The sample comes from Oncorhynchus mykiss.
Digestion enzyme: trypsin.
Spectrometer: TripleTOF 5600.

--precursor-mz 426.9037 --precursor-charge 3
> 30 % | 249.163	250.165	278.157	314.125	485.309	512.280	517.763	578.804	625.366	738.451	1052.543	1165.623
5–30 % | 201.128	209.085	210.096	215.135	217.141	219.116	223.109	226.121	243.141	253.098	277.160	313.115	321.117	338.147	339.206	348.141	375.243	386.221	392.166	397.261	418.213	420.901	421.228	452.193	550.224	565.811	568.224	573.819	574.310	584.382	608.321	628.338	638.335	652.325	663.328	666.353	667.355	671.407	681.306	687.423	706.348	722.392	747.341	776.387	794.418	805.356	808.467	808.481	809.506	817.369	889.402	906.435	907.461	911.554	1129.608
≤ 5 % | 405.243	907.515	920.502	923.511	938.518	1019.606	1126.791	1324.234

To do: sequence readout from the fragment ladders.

The precursor, m/z 426.9037 with charge state 3+, has neutral mass 1277.689 Da.

y series, C-terminal residue first, counted from water plus a proton (19.018):
y 485.309: +466.291 = a gap (residues unknown)
y 584.382: +99.073 = V
y 671.407: +87.025 = S
y 808.467: +137.060 = H
y 923.511: +115.044 = D
y 1052.543: +129.032 = E
y 1165.623: +113.080 = L/I
Spacing between the final y ion and MH+: 113.07 = L/I

Putting the steps together: LLEDHSV[466.291]. This is not a full sequence. I and L are not distinguished.

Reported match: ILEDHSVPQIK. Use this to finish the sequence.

PQIK weighs 466.290, for the gap of 466.291.
Total: 1277.698 Da calculated, 1277.689 Da from the precursor.

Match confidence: 0.98
Fragment annotation: int(PQI) at 339.21 | p-H2O+++ at 420.90 | p-NH3+++ at 421.23 | y4 at 485.31 | y9-H2O++ at 517.76 | y10-H2O++ at 574.31 | y5 at 584.38 | y6 at 671.41 | b7-H2O at 776.39 | b7 at 794.42 | y7 at 808.47 | y8 at 923.51 | y9 at 1052.54 | y10 at 1165.62